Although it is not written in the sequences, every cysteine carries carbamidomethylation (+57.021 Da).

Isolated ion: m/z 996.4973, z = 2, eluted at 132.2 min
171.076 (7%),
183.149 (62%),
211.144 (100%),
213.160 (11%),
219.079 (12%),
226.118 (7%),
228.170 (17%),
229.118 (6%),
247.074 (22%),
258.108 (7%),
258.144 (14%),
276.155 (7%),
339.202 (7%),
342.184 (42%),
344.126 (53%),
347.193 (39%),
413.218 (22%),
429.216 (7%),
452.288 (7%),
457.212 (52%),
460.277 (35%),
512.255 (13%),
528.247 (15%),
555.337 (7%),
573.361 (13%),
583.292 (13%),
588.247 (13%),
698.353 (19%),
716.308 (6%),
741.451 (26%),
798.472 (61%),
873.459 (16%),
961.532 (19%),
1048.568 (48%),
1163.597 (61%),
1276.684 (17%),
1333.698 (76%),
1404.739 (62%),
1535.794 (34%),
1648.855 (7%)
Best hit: DMPLMAGLDSYGPALLAEK (confidence 99%)
Formula: C88H142N20O28S2
Theoretical neutral mass: 1990.9744 Da
Error: +2.8 ppm
Bond coverage: 15 of 18
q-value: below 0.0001
From protein: Aminoglycoside phosphotransferase domain-containing protein (SPO3870, Q5LLQ2)
Taxon: Ruegeria pomeroyi
Precursor neutral mass: 1990.980 Da
Residues the ladder does not order: D1-M2, P13-A14, E18-K19
Fragment annotation:
171.076 (7%) unassigned,
183.149 (62%) PL-CO internal,
211.144 (100%) PL internal,
213.160 (11%) unassigned,
219.079 (12%) a2,
226.118 (7%) GPA internal,
228.170 (17%) unassigned,
229.118 (6%) LD internal,
247.074 (22%) b2,
258.108 (7%) unassigned,
258.144 (14%) y2-H2O,
276.155 (7%) y2,
339.202 (7%) GPAL internal,
342.184 (42%) MPL internal,
344.126 (53%) b3,
347.193 (39%) y3,
413.218 (22%) unassigned,
429.216 (7%) a4,
452.288 (7%) unassigned,
457.212 (52%) b4,
460.277 (35%) y4,
512.255 (13%) unassigned,
528.247 (15%) unassigned,
555.337 (7%) unassigned,
573.361 (13%) y5,
583.292 (13%) unassigned,
588.247 (13%) b5,
698.353 (19%) unassigned,
716.308 (6%) b7,
741.451 (26%) y7,
798.472 (61%) y8,
873.459 (16%) y17 2+,
961.532 (19%) y9,
1048.568 (48%) y10,
1163.597 (61%) y11,
1276.684 (17%) y12,
1333.698 (76%) y13,
1404.739 (62%) y14,
1535.794 (34%) unassigned,
1648.855 (7%) y16

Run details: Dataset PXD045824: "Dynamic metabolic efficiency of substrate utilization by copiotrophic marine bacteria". Species in the dataset: Alteromonas macleodii and Ruegeria pomeroyi DSS-3. Recorded for this sample: strain: DSS-3; material: cells; medium: acetate. The digest was prepared with trypsin. Run on Orbitrap Fusion.